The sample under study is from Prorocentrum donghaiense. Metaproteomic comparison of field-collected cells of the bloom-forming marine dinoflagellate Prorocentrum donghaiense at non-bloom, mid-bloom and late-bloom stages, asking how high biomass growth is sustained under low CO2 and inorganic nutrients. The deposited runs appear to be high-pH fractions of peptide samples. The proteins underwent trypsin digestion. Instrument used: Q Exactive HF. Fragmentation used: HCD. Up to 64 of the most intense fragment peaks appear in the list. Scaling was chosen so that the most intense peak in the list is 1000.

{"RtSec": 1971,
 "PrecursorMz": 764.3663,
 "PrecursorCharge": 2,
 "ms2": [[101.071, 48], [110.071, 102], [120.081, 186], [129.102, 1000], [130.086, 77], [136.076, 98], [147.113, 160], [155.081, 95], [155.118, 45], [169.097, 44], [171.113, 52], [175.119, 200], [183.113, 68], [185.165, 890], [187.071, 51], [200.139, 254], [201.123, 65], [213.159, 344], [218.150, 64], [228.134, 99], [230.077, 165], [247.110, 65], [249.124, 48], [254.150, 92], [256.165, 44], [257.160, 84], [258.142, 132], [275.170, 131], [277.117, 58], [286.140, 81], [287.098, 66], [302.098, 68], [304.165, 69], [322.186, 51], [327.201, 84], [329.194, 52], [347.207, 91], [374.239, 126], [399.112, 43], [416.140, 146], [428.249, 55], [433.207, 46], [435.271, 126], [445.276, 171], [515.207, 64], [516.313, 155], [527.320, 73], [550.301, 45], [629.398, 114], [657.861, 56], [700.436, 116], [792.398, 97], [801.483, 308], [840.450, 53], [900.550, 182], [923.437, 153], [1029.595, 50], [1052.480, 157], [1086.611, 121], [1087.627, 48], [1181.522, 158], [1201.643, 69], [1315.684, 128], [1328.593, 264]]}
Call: AKFEEMNQDLFR
Confidence: 99%
Modifications: none; Molecular formula: C67H102N18O21S; Theoretical neutral mass: 1526.7188 Da; Precursor error: -0.5 ppm; Matched intensity: 23%; Source protein: Heat shock protein 70 (PCOR1329_LOCUS77609, A0ABN9XKC9); Location: 81-92; Measured neutral mass: 1526.718 Da; Order taken from the database: A1-K2, N7-Q8
Peaks accounted for:
1328.593,y10+
200.139,b2+
175.119,y1+
120.081,immonium F
1181.522,y9+
1052.480,y8+
923.437,y7+
435.271,y3+
792.398,y6+
347.207,b3+
183.113,b2-NH3+
329.194,b3-H2O+
322.186,y2+
101.071,immonium Q
550.301,y4+